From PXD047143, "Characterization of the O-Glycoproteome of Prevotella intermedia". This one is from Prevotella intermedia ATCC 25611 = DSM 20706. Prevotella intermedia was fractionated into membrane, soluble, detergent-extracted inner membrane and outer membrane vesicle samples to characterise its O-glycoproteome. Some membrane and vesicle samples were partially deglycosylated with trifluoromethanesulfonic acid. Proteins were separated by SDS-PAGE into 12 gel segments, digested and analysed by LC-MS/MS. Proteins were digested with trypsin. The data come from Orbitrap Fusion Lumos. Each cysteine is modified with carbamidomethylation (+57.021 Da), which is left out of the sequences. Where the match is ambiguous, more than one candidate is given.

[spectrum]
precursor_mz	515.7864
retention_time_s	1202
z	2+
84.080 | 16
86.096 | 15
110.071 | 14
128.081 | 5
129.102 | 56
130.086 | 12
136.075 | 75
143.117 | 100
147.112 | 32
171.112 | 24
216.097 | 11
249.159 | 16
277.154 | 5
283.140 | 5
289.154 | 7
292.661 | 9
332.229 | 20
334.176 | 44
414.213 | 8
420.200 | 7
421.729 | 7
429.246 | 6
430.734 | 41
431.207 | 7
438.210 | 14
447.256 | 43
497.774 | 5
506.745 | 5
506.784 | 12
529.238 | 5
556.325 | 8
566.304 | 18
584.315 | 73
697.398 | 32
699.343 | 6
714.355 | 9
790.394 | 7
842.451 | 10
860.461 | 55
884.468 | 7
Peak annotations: 84.080 (K-NH3 immonium), 86.096 (L/I immonium), 110.071 (H immonium), 129.102 (y1-H2O), 130.086 (y1-NH3), 136.075 (Y immonium), 143.117 (a2), 147.112 (y1), 171.112 (b2), 249.159 (int IY-CO), 277.154 (int IY), 292.661 (b5++), 332.229 (y3), 334.176 (b3), 414.213 (int YIH), 429.246 (b4-H2O), 430.734 (y7++), 438.210 (int HN[+0.9840]GK), 447.256 (b4), 506.784 (precursor-H2O++), 529.238 (int YIHN[+0.9840]), 556.325 (a5), 566.304 (b5-H2O), 584.315 (b5), 697.398 (y6), 699.343 (b6), 860.461 (y7), 884.468 (b8)
Potential peptides:
1) GIYIHN[+0.9840]GKK (99%)
Mods: deamidation on N6
Calculated mass: 1029.5607 Da
Mass error: -2.4 ppm
Matched intensity: 90%
Cleavages seen: 6 of 8
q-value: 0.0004